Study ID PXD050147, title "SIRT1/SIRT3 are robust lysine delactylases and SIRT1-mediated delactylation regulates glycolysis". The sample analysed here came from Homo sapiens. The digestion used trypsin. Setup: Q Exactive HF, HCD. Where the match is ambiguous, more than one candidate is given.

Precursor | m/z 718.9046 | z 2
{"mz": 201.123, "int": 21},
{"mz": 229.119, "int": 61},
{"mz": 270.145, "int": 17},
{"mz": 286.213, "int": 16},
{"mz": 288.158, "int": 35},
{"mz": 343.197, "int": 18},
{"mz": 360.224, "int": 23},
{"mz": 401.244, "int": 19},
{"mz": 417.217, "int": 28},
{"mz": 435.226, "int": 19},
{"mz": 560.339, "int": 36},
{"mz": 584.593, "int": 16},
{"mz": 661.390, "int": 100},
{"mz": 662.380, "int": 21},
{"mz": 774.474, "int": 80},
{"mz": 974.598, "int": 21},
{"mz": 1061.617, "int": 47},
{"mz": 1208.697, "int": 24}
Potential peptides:
1) IDFSK(lac)LTSLNVK (0.75)
2) anything else (0.25)
Annotation: {"201.123": "a2", "229.119": "b2", "270.145": "internal SK(lac)-H2O", "288.158": "internal SK(lac)", "343.197": "y3-NH3", "360.224": "y3", "417.217": "internal FSK(lac)-H2O", "435.226": "internal FSK(lac)", "560.339": "y5", "661.390": "y6", "774.474": "y7", "974.598": "y8", "1061.617": "y9", "1208.697": "y10"}